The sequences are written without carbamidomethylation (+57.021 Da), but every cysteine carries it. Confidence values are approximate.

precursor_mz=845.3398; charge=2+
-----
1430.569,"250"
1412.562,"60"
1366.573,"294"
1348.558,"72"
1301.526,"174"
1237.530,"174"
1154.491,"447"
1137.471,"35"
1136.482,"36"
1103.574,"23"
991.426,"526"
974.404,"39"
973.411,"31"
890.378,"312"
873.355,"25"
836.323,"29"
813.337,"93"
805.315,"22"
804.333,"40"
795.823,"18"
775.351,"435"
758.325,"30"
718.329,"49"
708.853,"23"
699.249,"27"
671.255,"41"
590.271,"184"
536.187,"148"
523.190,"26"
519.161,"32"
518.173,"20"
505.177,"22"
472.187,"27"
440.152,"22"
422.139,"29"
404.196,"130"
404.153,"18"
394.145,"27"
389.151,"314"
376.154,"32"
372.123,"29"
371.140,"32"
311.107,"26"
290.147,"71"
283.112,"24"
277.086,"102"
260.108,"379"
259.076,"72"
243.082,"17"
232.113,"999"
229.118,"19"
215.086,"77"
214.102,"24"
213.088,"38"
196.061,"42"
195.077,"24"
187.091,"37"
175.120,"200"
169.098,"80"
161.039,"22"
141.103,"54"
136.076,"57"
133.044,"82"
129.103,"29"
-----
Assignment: CVEM[Oxidation]YTDGQWNDR
Reliability: firm
Formula: C69H100N20O26S2
Precursor mass error: +5.4 ppm
Intensity explained: 86%
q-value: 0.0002
Source protein: Pulmonary surfactant-associated protein A (SFTPA1, Q95L88)
Organism: Equus caballus
Residues the ladder does not order: C1-V2, W10-N11
Interpreted peaks:
-----
1430.569,"250" "y11"
1412.562,"60" "y11-18"
1366.573,"294" "y11-64"
1348.558,"72" "unassigned"
1301.526,"174" "y10"
1237.530,"174" "y10-64"
1154.491,"447" "y9"
1137.471,"35" "y9-17"
1136.482,"36" "y9-18"
1103.574,"23" "unassigned"
991.426,"526" "y8"
974.404,"39" "y8-17"
973.411,"31" "y8-18"
890.378,"312" "y7"
873.355,"25" "y7-17"
836.323,"29" "unassigned"
813.337,"93" "parent-64^2+"
805.315,"22" "unassigned"
804.333,"40" "unassigned"
795.823,"18" "unassigned"
775.351,"435" "y6"
758.325,"30" "y6-17"
718.329,"49" "y5"
708.853,"23" "unassigned"
699.249,"27" "b5"
671.255,"41" "a5"
590.271,"184" "y4"
536.187,"148" "b4"
523.190,"26" "unassigned"
519.161,"32" "unassigned"
518.173,"20" "b4-18"
505.177,"22" "unassigned"
472.187,"27" "b4-64"
440.152,"22" "int. EM[Oxidation]Y"
422.139,"29" "int. EM[Oxidation]Y-18"
404.196,"130" "unassigned"
404.153,"18" "unassigned"
394.145,"27" "unassigned"
389.151,"314" "b3"
376.154,"32" "int. VEM[Oxidation]"
372.123,"29" "unassigned"
371.140,"32" "b3-18"
311.107,"26" "int. M[Oxidation]Y"
290.147,"71" "y2"
283.112,"24" "int. M[Oxidation]Y-28"
277.086,"102" "int. EM[Oxidation]"
260.108,"379" "b2"
259.076,"72" "int. EM[Oxidation]-18"
243.082,"17" "unassigned"
232.113,"999" "a2"
229.118,"19" "int. VE"
215.086,"77" "unassigned"
214.102,"24" "unassigned"
213.088,"38" "unassigned"
196.061,"42" "unassigned"
195.077,"24" "unassigned"
187.091,"37" "unassigned"
175.120,"200" "y1"
169.098,"80" "unassigned"
161.039,"22" "unassigned"
141.103,"54" "unassigned"
136.076,"57" "immonium Y"
133.044,"82" "a1"
129.103,"29" "unassigned"
-----

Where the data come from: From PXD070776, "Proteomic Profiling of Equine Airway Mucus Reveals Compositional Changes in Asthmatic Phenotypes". Organism(s): Equus caballus. Conditions of this sample: material: airway mucus from bronchoalveolar lavage fluid; extract: Alcian Blue precipitated mucus pellet, FASP tryptic digest. Enzyme used for proteolysis: trypsin. The instrument was Q Exactive HF, and the fragmentation method was HCD.